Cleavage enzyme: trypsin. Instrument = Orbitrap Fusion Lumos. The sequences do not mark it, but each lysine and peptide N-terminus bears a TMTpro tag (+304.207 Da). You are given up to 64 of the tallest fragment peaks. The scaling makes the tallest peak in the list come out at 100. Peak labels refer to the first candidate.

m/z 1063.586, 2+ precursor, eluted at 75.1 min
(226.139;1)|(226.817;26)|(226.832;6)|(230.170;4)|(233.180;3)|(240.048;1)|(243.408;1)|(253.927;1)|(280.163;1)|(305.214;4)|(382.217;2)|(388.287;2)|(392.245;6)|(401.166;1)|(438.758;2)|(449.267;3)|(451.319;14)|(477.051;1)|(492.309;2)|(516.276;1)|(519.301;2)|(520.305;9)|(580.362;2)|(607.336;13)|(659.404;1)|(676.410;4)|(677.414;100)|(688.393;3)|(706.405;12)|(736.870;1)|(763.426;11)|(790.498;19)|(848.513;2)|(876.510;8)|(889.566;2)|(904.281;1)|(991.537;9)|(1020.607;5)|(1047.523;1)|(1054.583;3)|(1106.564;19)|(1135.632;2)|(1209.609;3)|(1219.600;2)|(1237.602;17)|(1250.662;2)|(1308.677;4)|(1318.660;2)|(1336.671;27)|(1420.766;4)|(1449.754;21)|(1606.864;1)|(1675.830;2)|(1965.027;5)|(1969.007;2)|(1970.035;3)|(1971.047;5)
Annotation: 451.319 [y1 +K] | 580.362 [y2 +E] | 677.414 [y3 +P] | 790.498 [y4 +I] | 889.566 [y5 +V] | 1020.607 [y6 +M] | 1135.632 [y7 +D] | 1250.662 [y8 +D] | 1420.766 [y10 +GI] | 1606.864 [y12 +SV] | 392.245 [b1 +S] | 449.267 [b2 +G] | 520.305 [b3 +A] | 607.336 [b4 +S] | 706.405 [b5 +V] | 763.426 [b6 +G] | 876.510 [b7 +I] | 991.537 [b8 +D] | 1106.564 [b9 +D] | 1237.602 [b10 +M] | 1336.671 [b11 +V] | 1449.754 [b12 +I] | 659.404 [y3-H2O] | 688.393 [b5-H2O] | 1219.600 [b10-H2O] | 1318.660 [b11-H2O] | 492.309 [a3] | 848.513 [a7] | 1209.609 [a10] | 1308.677 [a11] | 1054.583 [p-H2O 2+] | 401.166 [GIDD internal] | 305.214 [whole tag]
Top candidate: SGASVGIDDMVIPEK - very high
Molecular formula: C80[13C]14H158N18[15N]4O30S
Calculated monoisotopic mass: 2125.1586 Da
Cleavages seen: 14 of 14
Observed mass: 2125.157 Da